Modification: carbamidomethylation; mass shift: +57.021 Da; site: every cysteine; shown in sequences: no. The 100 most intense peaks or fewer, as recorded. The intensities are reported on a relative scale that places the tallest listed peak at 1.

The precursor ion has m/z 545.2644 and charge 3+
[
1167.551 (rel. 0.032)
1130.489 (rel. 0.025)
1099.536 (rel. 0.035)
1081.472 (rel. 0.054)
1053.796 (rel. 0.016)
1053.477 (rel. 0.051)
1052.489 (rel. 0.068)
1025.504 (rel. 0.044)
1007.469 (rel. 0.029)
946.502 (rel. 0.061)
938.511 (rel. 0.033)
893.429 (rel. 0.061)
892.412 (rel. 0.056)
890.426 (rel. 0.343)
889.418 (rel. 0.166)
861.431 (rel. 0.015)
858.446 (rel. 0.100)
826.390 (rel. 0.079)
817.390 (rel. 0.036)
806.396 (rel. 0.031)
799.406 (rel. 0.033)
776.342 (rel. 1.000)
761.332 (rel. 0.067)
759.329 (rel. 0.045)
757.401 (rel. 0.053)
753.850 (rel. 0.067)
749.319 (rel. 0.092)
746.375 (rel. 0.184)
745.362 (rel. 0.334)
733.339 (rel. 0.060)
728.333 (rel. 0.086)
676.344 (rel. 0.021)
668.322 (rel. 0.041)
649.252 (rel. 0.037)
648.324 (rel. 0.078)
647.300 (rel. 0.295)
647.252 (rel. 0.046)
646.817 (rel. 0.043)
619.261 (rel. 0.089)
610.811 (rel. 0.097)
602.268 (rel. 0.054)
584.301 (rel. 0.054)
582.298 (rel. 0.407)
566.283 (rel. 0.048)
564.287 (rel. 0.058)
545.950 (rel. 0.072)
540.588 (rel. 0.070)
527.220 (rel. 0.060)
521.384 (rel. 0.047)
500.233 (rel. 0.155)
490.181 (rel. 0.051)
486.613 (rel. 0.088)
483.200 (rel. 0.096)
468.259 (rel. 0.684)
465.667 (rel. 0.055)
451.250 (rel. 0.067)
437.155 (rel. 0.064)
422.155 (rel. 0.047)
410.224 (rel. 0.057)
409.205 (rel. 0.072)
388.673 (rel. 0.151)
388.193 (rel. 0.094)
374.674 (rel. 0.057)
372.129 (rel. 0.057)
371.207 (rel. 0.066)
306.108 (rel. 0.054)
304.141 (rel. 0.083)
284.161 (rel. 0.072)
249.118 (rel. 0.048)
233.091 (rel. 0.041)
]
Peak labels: 371.207: y3; 388.673: b6^2; 468.259: y4; 483.200: b4-NH3; 500.233: b4; 564.287: y5-H2O; 582.298: y5; 647.300: b5; 728.333: y6-NH3; 745.362: y6; 761.332: PNCFEL internal; 776.342: b6; 817.390: prec^2; 858.446: y7; 861.431: a7; 889.418: b7; 1052.489: b8
Best match: KPNCFELYNPSHK, probability 99%
Calculated monoisotopic mass: 1632.7719 Da; Precursor mass error: -0.3 ppm; Explained intensity: 53%; From protein: Cytohesin-3 (CYTH3, O43739); Location: 324-336; Protein's organism: Homo sapiens; Precursor neutral mass: 1632.771 Da

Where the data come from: The sample is from Homo sapiens. The digesting enzyme was trypsin. Acquired on timsTOF Pro. Charge deconvolution was applied to those fragments whose charge was readable.